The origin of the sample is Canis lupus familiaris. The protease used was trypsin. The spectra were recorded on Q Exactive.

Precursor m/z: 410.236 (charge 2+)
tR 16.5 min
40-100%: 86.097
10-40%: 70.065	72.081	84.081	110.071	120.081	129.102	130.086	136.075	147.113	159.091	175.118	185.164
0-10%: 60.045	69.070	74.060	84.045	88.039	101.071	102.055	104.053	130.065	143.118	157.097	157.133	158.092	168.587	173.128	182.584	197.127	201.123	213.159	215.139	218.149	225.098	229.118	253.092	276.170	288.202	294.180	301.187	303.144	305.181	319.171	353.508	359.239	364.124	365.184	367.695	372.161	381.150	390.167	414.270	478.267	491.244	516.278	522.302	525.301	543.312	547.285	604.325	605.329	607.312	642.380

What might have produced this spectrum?
IVELM[Oxidation]AK 99%

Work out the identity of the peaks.
- V immonium, 72.08
- E-H2O immonium, 84.05
- K-NH3 immonium, 84.08
- L/I immonium, 86.10
- E immonium, 102.06
- M immonium, 104.05
- y1-H2O, 129.10
- y1-NH3, 130.09
- y1, 147.11
- a2, 185.16
- y2-NH3, 201.12
- b2, 213.16
- y2, 218.15
- int VE, 229.12
- y3-CH4SO, 301.19
- y3, 365.18
- int ELM[Oxidation]-H2O, 372.16
- int ELM[Oxidation], 390.17
- y4-CH4SO, 414.27
- y4, 478.27
- y5-CH4SO, 543.31
- y5, 607.31
- y6-CH4SO, 642.38

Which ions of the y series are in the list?
y1, y2, y3, y4 and y5.

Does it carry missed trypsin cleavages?
No site was missed.

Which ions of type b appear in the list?
b2.

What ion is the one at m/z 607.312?
m/z 607.312 is assigned as y5, that is, the last 5 residues (ELMAK), charge 1+.